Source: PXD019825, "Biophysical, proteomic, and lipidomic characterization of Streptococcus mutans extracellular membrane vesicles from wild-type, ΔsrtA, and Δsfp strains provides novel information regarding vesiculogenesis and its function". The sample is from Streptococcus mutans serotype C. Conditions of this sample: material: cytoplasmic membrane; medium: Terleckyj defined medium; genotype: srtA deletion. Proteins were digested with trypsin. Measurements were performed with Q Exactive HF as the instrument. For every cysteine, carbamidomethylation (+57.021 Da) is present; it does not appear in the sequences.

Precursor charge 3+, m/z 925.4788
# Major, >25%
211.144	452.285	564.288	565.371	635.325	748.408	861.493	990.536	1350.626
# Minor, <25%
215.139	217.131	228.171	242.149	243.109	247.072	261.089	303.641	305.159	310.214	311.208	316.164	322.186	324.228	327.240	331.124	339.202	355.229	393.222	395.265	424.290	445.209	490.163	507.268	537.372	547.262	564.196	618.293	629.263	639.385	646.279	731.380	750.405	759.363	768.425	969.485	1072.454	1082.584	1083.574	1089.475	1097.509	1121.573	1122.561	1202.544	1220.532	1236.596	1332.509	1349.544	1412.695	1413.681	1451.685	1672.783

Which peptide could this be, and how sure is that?
AGIPILPFAESNITNDMEIIAGNAFR (near certain)

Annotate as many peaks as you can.
IP internal 211.144, IT internal 215.139, b3 242.149, AGN internal 243.109, ME internal 261.089, y2-NH3 305.159, a4 311.208, PFA internal 316.164, y2 322.186, IPI internal 324.228, ESN internal 331.124, b4 339.202, y3 393.222, a5 424.290, PFAE internal 445.209, b5 452.285, NDME internal 490.163, y4 507.268, a6 537.372, y5-NH3 547.262, y5 564.288, b6 565.371, y6-NH3 618.293, y6 635.325, PILPFA internal 639.385, PFAESN internal 646.279, y7-NH3 731.380, y7 748.408, y8 861.493, y9 990.536, y10 1121.573, y11 1236.596, y13 1451.685